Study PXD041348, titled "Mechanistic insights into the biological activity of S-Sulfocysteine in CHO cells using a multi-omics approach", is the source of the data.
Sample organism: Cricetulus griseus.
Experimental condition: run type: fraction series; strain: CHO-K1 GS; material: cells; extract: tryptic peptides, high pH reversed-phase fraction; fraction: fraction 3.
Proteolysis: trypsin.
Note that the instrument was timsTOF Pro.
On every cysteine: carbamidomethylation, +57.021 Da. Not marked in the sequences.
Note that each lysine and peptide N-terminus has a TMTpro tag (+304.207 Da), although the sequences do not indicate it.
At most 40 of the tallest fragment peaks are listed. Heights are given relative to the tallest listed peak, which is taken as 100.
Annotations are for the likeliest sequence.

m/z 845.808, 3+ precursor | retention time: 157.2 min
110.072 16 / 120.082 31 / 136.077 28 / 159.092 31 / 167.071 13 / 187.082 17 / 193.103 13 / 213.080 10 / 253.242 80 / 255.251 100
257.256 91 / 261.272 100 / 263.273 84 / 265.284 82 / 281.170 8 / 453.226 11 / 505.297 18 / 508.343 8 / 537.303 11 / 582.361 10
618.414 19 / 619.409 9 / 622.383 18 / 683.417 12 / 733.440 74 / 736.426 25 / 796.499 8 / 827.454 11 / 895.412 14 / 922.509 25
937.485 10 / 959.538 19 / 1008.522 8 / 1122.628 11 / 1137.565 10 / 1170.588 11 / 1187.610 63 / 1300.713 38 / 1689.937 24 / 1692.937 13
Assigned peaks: [(508.343, "y2"), (622.383, "y3"), (736.426, "y4"), (922.509, "y5"), (1122.628, "y7"), (618.414, "b3"), (733.440, "b4"), (959.538, "b6"), (1187.610, "b8"), (1300.713, "b9"), (1170.588, "b8-17"), (159.092, "immonium W")]
Hits:
1) VTIDPENNLISIWNNGK [confident, 99%]
PTMs: only the fixed ones
Molecular formula: C101[13C]14H185N25[15N]4O34
Monoisotopic mass: 2534.3990 Da
Bond coverage: 10 of 16
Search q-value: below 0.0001
Taxon: Cricetulus griseus
Measured neutral mass: 2534.402 Da
Order taken from the database: V1-I3, P5-E6, S11-I12, G16-K17